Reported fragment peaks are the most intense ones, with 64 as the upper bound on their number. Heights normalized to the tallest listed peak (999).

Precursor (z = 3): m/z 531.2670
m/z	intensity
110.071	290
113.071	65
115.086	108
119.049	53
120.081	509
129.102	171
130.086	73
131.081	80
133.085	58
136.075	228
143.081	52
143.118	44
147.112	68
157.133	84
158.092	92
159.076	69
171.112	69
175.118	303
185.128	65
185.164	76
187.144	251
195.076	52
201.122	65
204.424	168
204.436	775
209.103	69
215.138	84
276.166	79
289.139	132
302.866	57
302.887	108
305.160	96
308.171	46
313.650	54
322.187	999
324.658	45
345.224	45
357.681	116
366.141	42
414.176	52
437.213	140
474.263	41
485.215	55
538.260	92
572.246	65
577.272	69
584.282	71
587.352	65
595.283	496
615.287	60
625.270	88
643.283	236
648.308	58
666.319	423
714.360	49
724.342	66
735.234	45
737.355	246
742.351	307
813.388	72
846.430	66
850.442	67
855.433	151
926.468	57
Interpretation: GTFEHAVLAAGTDFR 0.99
PTMs: none; Formula: C71H106N20O22; Precursor error: +0.1 ppm; Share of listed intensity explained: 65%; Cleavages seen: 11 of 14; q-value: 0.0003; From protein: Pre-mRNA-processing factor 39 (Prpf39, Q8K2Z2); Location: 188-202; Taxon: Mus musculus; Precursor neutral mass: 1590.779 Da; Stretches of unproven order: G1-T2, F3-H5
Fragment matches: y1 175.118, y2 322.187, y3 437.213, y4 538.260, y5 595.283, y6 666.319, y7 737.355, y8 850.442, b2 159.076, b5 572.246, b6 643.283, b7 742.351, b8 855.433, b9 926.468, y1-NH3 158.092, y2-NH3 305.160, y5-H2O 577.272, y5-H2O 2+ 289.139, y6-H2O 648.308, y6-H2O 2+ 324.658, b6-H2O 625.270, b7-H2O 724.342, a2 131.081, a6 615.287, internal-AA-CO 115.086, internal-AA 143.081, internal-AV-CO 143.118, internal-LA-CO 157.133, internal-AV 171.112, internal-LA 185.128, internal-HA 209.103, internal-HAV 308.171, internal-FEH 414.176, internal-FEHA 485.215, immonium H 110.071, immonium F 120.081

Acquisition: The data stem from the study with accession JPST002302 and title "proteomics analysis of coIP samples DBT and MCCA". Origin (species): Mus musculus. Sample conditions: treatment: anti-MCCA antibody pull-down. The protease here was trypsin. These are HCD spectra acquired on Q Exactive.